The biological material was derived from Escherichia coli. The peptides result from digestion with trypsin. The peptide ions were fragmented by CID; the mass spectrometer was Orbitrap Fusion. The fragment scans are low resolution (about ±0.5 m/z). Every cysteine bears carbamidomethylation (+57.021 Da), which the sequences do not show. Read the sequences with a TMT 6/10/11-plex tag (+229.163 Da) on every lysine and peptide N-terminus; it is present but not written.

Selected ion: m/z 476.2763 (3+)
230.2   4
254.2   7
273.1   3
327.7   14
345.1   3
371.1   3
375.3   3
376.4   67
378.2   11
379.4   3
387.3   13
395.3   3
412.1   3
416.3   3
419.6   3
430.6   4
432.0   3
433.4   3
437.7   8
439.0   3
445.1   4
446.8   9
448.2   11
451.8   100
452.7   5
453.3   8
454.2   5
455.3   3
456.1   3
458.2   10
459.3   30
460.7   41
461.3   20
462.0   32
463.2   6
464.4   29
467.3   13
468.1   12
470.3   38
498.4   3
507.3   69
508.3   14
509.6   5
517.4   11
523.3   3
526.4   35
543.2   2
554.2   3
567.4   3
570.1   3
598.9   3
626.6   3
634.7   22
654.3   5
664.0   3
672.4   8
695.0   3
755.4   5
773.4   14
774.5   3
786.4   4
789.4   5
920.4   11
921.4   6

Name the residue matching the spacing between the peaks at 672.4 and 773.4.
That is a gap of 101.0, so it matches threonine (T) (residue mass 101.0).

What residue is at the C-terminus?
That is lysine (K).

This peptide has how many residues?
Length: 8 residues.

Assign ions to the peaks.
327.7: y3++ or b4-H2O++
376.4: y1
378.2: y4++ or b5-H2O++
387.3: b5++
451.8: b6-H2O++
460.7: b6++
470.3: precursor-H2O+++
507.3: y2
508.3: y2 iso1
517.4: b7-H2O++
526.4: b7++
543.2: b3
672.4: b4
773.4: b5
774.5: b5 iso1
920.4: b6
921.4: b6 iso1

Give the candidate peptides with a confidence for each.
EALETFMK (0.99)